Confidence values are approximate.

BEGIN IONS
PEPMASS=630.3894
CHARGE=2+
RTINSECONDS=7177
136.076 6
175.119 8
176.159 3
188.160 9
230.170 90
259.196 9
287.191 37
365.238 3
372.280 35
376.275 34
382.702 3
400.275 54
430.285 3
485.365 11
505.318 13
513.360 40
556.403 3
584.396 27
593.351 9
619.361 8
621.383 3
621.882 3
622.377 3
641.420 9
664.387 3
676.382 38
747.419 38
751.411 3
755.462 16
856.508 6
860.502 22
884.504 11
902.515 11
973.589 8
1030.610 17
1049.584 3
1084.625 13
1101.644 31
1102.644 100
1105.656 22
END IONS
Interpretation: [TMT6plex]-GLLAGNEK[TMT6plex] (0.99)
Molecular formula: C50[13C]8H100N12[15N]2O16
Theoretical neutral mass: 1258.7651 Da
Explained intensity: 67%
Cleavages seen: 7 of 7
Observed mass: 1258.764 Da
Peptide ends: one end was not made by the enzyme
Order taken from the database: none
Peak labels:
cleaved tag	230.170
b2	400.275
b3	513.360
y4	676.382
y5	747.419
b1	287.191
a2	372.280
y1	376.275
b4	584.396
y6	860.502
b6	755.462
y2	505.318
a3	485.365
b7	884.504
b5	641.420
a1	259.196
y7	973.589
y3	619.361
a7	856.508
a4	556.403
parent-NH3^2	621.882
parent-H2O^2	621.383

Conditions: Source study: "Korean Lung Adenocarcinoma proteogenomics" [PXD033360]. The sample comes from Homo sapiens. Conditions of this sample: material: lung tissue; clinical group: never-smoker lung adenocarcinoma without EGFR or ALK alteration; extract: tryptic peptides, high-pH reversed-phase fraction, global proteome; fraction: 12. For digestion, trypsin was used. How were the spectra acquired? On Q Exactive, using HCD.